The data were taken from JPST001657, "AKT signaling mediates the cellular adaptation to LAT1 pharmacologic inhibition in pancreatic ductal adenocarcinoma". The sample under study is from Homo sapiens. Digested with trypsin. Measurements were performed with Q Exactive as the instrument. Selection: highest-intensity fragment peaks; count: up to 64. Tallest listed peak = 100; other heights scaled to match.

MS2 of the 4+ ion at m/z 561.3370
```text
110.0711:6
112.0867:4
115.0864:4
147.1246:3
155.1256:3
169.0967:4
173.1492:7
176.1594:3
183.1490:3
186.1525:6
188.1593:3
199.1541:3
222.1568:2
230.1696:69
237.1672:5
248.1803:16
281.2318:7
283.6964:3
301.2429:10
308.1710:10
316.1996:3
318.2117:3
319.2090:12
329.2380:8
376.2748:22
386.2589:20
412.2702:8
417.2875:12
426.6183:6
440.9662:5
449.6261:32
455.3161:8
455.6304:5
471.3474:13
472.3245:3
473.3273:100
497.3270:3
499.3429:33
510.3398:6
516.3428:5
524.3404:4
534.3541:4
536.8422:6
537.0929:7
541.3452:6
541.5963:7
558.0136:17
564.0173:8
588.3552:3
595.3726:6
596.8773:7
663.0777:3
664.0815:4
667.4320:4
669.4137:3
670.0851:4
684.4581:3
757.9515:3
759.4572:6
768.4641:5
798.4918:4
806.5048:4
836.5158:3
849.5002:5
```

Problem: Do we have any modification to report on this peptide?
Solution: Yes, it is modified: a TMT 6/10/11-plex tag on the N-terminus, a TMT 6/10/11-plex tag on K8, phosphorylation on S9 and a TMT 6/10/11-plex tag on K14.

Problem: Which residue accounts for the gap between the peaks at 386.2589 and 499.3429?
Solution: The gap equals 113.0840 and corresponds to leucine or isoleucine (L/I), which has a residue mass of 113.0841.

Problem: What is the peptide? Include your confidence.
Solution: (tmt)-VGLPARPK(tmt)S(ph)PLDPK(tmt) - 99%

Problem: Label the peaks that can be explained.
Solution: 473.3273 (y2), 230.1696 (whole tag), 499.3429 (b3), 376.2748 (y1), 386.2589 (b2), 471.3474 (a3), 301.2429 (a1), 329.2380 (b1), 412.2702 (b6²⁺), 455.3161 (y2-H2O), 537.0929 (precursor-H3PO4⁴⁺ 13C), 536.8422 (precursor-H3PO4⁴⁺), 426.6183 (b8³⁺), 237.1672 (y2²⁺), 806.5048 (b6-NH3), 112.0867 (imm(R-NH3)), 169.0967 (internal-PA), 798.4918 (y5), 667.4320 (b5), 588.3552 (y3), 836.5158 (b12-H3PO4²⁺)